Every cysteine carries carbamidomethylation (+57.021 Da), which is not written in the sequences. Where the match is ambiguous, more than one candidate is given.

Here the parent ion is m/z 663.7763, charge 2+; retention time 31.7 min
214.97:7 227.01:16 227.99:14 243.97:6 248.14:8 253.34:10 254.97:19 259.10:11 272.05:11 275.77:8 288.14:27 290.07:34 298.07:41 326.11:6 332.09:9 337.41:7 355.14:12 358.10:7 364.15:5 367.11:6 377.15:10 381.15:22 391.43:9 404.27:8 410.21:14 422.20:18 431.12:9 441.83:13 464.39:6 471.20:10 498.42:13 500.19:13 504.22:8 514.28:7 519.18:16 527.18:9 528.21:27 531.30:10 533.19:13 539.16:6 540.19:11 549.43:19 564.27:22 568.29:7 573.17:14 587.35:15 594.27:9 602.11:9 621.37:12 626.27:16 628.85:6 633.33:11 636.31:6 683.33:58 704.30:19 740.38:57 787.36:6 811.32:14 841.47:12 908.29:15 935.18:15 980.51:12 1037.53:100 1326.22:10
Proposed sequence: ECPEAGGSYGGSR - 0.99
Modified residues: only the fixed ones | Calculated monoisotopic mass: 1325.5306 Da | Precursor error: +5.6 ppm | Explained intensity: 35% | Backbone bonds with an ion: 6 of 12 | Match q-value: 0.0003
Peak assignments:
214.97 7 none
227.01 16 none
227.99 14 none
243.97 6 none
248.14 8 none
253.34 10 none
254.97 19 none
259.10 11 none
272.05 11 b2-H2O
275.77 8 none
288.14 27 none
290.07 34 b2
298.07 41 none
326.11 6 none
332.09 9 none
337.41 7 none
355.14 12 none
358.10 7 y4-H2O
364.15 5 none
367.11 6 none
377.15 10 none
381.15 22 none
391.43 9 none
404.27 8 none
410.21 14 none
422.20 18 none
431.12 9 none
441.83 13 none
464.39 6 none
471.20 10 y10^2
498.42 13 none
500.19 13 none
504.22 8 none
514.28 7 none
519.18 16 y11^2
527.18 9 none
528.21 27 none
531.30 10 none
533.19 13 none
539.16 6 y5
540.19 11 none
549.43 19 none
564.27 22 none
568.29 7 none
573.17 14 none
587.35 15 b5
594.27 9 none
602.11 9 none
621.37 12 none
626.27 16 y6 or b6-H2O
628.85 6 none
633.33 11 none
636.31 6 none
683.33 58 y7
704.30 19 none
740.38 57 y8
787.36 6 none
811.32 14 y9
841.47 12 none
908.29 15 none
935.18 15 none
980.51 12 none
1037.53 100 y11
1326.22 10 none

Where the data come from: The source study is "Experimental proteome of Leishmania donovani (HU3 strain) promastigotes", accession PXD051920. The sample material stems from Leishmania donovani. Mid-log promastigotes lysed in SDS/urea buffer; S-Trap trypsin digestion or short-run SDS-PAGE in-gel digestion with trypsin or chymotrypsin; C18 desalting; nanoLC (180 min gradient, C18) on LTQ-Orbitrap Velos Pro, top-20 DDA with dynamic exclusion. Sample conditions: strain: HU3; material: promastigote cells; time: mid-logarithmic growth phase; medium: RPMI with 10% fetal bovine serum and hemin. Digested with trypsin. Instrument of acquisition: LTQ Orbitrap Velos. The fragment scans are low resolution (about ±0.5 m/z).